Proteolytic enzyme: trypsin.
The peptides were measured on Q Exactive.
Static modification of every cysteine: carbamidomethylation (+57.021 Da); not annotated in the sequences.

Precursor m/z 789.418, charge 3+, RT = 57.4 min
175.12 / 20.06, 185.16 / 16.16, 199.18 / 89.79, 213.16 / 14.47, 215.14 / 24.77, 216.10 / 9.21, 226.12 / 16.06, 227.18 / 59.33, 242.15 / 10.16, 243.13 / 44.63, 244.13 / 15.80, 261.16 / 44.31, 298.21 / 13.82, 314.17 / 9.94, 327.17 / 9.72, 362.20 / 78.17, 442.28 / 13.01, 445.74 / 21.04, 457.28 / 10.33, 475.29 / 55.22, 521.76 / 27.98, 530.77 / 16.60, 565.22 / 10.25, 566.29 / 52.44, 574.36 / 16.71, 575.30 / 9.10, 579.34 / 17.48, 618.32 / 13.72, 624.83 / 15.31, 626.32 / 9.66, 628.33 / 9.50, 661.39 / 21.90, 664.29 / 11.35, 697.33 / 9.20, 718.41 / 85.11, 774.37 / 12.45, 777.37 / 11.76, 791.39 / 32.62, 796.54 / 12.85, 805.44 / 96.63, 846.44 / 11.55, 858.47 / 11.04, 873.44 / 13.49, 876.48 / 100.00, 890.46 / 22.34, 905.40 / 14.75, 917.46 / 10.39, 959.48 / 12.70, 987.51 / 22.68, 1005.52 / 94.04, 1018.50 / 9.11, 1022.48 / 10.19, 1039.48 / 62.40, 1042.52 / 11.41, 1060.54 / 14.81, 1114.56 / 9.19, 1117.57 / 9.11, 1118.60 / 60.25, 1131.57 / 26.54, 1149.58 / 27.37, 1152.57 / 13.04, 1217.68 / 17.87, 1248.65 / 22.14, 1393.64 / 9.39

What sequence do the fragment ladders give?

The 3+ precursor ion, m/z 789.418, has neutral mass 2365.232 Da.

y fragments, read from the C-terminus, starting with one water and one proton (19.018):
y2 261.16: +242.14 = a gap that could be E + L/I, or K + N
y3 362.20: +101.04 = T
y4 475.29: +113.09 = L/I
y5 574.36: +99.07 = V
y6 661.39: +87.03 = S
y7 718.41: +57.02 = G
y8 805.44: +87.03 = S
y9 876.48: +71.04 = A
y10 1005.52: +129.04 = E
y11 1118.60: +113.08 = L/I
y12 1217.68: +99.08 = V
Remainder from the last y ion to MH+: 1148.56 = an unread stretch

With a proton (1.007) as the starting point, the b ladder from the N-terminus reads:
b2 227.18: +226.17 = perhaps L/I + L/I
b3 298.21: +71.03 = A
b? 628.33: +330.12 = an unread stretch
b? 791.39: +163.06 = Y
b? 890.46: +99.07 = V
b? 1149.58: +259.12 = a gap that could be K + M
b? 1248.65: +99.07 = V

That gives <226.17>A<330.12>YV<259.12>VLEASGSVLT<242.14>; these steps do not settle the rest. Read L as L or I.

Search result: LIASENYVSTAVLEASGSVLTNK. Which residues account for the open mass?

LI weighs 226.168, for the gap of 226.17.
SEN weighs 330.118, for the gap of 330.12.
STA weighs 259.117, for the gap of 259.12.
NK weighs 242.138, for the gap of 242.14.
The peptide's calculated mass is 2365.238 Da.

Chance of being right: 99%
Peak labels: 185.16: VL-CO internal | 199.18: a(2) | 213.16: VL internal | 215.14: LT internal | 216.10: TN internal | 227.18: b(2) | 243.13: LE internal | 244.13: y(2)-NH3 | 261.16: y(2) | 298.21: b(3) | 314.17: LEA internal | 362.20: y(3) | 457.28: y(4)-H2O | 475.29: y(4) | 574.36: y(5) | 628.33: b(6) | 661.39: y(6) | 718.41: y(7) | 774.37: b(7)-NH3 | 791.39: b(7) | 805.44: y(8) | 858.47: y(9)-H2O | 873.44: b(8)-NH3 | 876.48: y(9) | 890.46: b(8) | 959.48: b(9)-H2O | 987.51: y(10)-H2O | 1005.52: y(10) | 1060.54: b(10)-H2O | 1118.60: y(11) | 1131.57: b(11)-H2O | 1149.58: b(11) | 1217.68: y(12) | 1248.65: b(12)